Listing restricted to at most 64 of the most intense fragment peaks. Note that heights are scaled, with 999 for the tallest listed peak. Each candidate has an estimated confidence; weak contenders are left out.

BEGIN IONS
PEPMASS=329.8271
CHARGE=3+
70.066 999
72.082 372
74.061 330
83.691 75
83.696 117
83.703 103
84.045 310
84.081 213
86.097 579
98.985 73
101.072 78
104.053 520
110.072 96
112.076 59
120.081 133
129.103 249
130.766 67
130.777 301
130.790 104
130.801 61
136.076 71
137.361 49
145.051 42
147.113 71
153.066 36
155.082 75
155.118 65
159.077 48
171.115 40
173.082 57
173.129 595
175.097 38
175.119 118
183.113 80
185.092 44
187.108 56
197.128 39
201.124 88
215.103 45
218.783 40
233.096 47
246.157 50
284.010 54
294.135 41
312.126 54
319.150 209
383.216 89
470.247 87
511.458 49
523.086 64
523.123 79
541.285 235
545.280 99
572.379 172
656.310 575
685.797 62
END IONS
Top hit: MTVDASHAR
Estimated confidence: 0.99
Modifications: none
Monoisotopic mass: 986.4604 Da
Explained intensity: 30%
Backbone bonds with an ion: 7 of 8
From protein: Histone deacetylase complex subunit SAP130 (SAP130, Q9H0E3)
Protein positions: 548-556
Protein's organism: Homo sapiens
Measured neutral mass: 986.459 Da
Fragment matches: 72.082 = immonium V; 74.061 = immonium T; 104.053 = immonium M; 110.072 = immonium H; 175.119 = y1; 233.096 = b2; 246.157 = y2; 383.216 = y3; 470.247 = y4; 541.285 = y5; 656.310 = y6

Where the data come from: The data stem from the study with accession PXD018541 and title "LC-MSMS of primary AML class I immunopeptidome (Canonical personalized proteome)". Derived from Homo sapiens. The peptides were measured without protease digestion. Which instrument? Q Exactive HF.